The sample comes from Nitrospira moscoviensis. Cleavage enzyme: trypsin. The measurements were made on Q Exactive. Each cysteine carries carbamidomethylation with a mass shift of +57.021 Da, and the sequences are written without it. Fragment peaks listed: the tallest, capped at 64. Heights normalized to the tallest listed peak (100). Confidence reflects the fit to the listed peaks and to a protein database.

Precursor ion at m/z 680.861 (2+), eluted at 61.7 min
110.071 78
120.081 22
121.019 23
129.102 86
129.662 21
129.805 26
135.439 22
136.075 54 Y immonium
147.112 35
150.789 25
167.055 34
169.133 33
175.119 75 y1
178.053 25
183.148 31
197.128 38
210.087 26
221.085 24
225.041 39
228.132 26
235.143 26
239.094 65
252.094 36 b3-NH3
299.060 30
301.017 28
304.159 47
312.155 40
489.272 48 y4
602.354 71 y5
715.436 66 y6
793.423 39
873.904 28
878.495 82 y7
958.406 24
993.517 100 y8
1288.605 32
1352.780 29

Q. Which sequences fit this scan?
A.
1) NGPVDYIIVTNR, 99%

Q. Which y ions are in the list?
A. y1, y4, y5, y6, y7 and y8.

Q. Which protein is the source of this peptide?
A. Metallo-beta-lactamase domain-containing protein (NITMOv2_1319, A0A0K2GAX6), residues 52 to 63.